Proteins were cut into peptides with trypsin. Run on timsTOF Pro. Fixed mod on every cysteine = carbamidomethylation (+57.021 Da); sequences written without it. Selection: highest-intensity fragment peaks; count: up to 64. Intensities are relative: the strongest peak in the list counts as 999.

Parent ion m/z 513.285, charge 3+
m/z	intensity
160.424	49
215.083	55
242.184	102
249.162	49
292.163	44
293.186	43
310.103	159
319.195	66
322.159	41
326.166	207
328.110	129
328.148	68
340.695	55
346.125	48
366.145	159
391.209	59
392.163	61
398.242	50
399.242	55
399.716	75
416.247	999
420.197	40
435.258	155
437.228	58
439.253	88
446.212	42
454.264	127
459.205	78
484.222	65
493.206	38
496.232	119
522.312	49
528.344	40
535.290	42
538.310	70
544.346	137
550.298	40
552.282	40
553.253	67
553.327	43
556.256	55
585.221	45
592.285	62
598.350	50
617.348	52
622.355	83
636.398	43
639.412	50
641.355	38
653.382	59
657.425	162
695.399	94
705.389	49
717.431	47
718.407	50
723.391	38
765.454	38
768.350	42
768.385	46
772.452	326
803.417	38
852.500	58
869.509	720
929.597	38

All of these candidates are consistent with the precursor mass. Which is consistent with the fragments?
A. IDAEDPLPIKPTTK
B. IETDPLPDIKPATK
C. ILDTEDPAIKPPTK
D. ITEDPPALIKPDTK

Answer: B

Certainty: 99%
What each peak is: {"IK internal": 242.18, "y3": 319.20, "b3-H2O": 326.17, "ETD-H2O internal": 328.11, "ETD internal": 346.13, "y4-H2O": 398.24, "y4": 416.25, "y8++": 435.26, "LPDI internal": 439.25, "PDIK internal": 454.26, "b4": 459.21, "y5": 544.35, "b5": 556.26, "PDIKPA internal": 622.36, "y6-H2O": 639.41, "y6": 657.43, "y7": 772.45, "y8": 869.51}